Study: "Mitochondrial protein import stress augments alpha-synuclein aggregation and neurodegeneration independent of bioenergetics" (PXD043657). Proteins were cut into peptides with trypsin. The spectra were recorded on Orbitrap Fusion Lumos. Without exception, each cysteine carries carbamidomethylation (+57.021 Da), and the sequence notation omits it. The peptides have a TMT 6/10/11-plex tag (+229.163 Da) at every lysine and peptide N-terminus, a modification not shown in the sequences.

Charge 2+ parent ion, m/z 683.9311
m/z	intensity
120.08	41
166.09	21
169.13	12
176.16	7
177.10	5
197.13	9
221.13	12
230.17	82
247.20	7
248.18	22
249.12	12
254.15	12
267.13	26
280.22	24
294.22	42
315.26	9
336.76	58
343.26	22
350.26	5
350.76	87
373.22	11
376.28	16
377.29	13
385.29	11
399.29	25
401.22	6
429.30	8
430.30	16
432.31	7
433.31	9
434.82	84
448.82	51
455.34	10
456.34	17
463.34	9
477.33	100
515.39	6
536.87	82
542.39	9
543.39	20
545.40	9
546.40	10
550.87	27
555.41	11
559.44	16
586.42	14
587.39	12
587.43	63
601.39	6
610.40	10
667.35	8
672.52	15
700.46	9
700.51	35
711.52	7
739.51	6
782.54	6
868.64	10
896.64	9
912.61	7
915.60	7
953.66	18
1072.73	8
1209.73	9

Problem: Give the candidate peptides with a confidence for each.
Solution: KLPVGFTF
ID confidence: 99%

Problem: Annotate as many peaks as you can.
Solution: 120.08 = imm. F, 166.09 = y1+, 230.17 = intact tag, 249.12 = y2-H2O+, 254.15 = int(PVG), 267.13 = y2+, 401.22 = int(PVGF), 448.82 = b4++, 477.33 = b5++, 550.87 = b6++, 559.44 = a1+, 587.43 = b1+, 601.39 = b7++, 667.35 = y6+, 672.52 = a2+, 700.51 = b2+, 868.64 = a4+, 896.64 = b4+, 953.66 = b5+

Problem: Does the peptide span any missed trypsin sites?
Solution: Yes, 1; the enzyme did not cut after K1.

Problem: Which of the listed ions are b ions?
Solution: b1, b2, b4, b5, b6 and b7.